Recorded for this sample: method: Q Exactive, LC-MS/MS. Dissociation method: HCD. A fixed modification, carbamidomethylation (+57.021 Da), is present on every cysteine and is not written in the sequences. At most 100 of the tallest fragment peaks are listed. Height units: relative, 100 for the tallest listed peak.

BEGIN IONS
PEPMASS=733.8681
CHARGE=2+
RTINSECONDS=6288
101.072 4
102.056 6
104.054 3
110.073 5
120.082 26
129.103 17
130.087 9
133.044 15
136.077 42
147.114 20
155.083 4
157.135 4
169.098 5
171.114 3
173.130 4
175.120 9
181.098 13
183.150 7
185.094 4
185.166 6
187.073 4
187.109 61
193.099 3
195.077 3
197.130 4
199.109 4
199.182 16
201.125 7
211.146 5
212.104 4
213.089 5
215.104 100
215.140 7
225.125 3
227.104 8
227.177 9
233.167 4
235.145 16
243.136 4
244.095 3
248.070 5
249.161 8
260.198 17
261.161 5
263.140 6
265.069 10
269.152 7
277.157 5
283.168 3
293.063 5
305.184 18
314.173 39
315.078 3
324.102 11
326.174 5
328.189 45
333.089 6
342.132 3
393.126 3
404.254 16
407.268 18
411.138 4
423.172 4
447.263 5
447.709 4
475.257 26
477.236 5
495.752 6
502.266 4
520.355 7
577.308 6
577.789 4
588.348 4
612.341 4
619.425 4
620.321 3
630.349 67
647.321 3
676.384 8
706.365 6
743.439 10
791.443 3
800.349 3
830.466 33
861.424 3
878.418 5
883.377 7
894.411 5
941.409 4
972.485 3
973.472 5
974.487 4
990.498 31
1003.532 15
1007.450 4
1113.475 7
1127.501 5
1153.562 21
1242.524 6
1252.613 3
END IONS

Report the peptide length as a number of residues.
13 residues in total.

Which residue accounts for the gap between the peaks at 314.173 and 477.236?
Between the peaks lies a gap of 163.063, matching tyrosine (Y), for which the residue mass is 163.063.

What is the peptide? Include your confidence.
DVVYCSLPEVGTK
Assignment confidence: 0.99
Not ruled out: none

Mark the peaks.
* 102.056 = imm(E)
* 129.103 = y1-H2O+
* 130.087 = y1-NH3+
* 133.044 = imm(C(cam))
* 136.077 = imm(Y)
* 147.114 = y1+
* 173.130 = SL-CO internal
* 183.150 = LP-CO internal
* 187.109 = a2+
* 199.109 = PE-CO internal
* 201.125 = SL internal
* 211.146 = LP internal
* 215.104 = b2+
* 227.104 = PE internal
* 235.145 = VY-CO internal
* 248.070 = CS internal
* 263.140 = VY internal
* 305.184 = y3+
* 314.173 = b3+
* 324.102 = YC internal
* 326.174 = PEV internal
* 393.126 = YCS-H2O internal
* 404.254 = y4+
* 411.138 = YCS internal
* 423.172 = VYC internal
* 477.236 = b4+
* 495.752 = y9++
* 612.341 = y6-H2O+
* 630.349 = y6+
* 743.439 = y7+
* 830.466 = y8+
* 972.485 = y9-H2O+
* 973.472 = y9-NH3+
* 990.498 = y9+
* 1153.562 = y10+